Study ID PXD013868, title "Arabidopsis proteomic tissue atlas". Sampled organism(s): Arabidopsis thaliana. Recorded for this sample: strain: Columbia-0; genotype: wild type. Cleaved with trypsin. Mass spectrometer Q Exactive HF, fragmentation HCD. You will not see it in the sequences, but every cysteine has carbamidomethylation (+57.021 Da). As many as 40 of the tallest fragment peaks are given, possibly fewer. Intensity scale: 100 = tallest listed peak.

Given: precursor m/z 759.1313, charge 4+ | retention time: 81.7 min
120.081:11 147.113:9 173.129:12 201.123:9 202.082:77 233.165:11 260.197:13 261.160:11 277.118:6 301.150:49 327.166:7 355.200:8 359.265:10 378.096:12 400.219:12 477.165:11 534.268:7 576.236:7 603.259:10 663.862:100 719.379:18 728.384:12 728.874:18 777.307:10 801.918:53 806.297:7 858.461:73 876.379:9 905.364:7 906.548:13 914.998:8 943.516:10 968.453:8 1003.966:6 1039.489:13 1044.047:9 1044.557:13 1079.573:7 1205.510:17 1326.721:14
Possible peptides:
* SNVVDDM[Oxidation]VASNGILFEPGEHPDHVVVIK	0.99
Modifications: oxidation on M7
Formula: C133H209N35O44S
Calculated monoisotopic mass: 3032.4913 Da
Mass error: +1.6 ppm
Explained intensity: 83%
Bonds covered: 16 of 27
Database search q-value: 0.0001
Observed mass: 3032.496 Da
Order not shown by the fragments: S1-N2, D5-M7, S10-N11, P17-H20, P21-V25
Annotation: 120.081 imm. F; 147.113 y1; 202.082 b2; 233.165 internal LF-CO; 260.197 y2; 261.160 internal LF; 277.118 internal FE; 301.150 b3; 359.265 y3; 378.096 internal DDM[Oxidation]; 400.219 b4; 477.165 internal VDDM[Oxidation]; 663.862 y12^2; 719.379 y13-H2O^2; 728.384 y13^2; 777.307 b7; 801.918 y14^2; 858.461 y15^2; 876.379 b8; 906.548 y8; 914.998 y16^2; 943.516 y17^2; 1044.047 y19^2; 1044.557 y19^2 13C; 1079.573 y20^2; 1205.510 b12; 1326.721 y12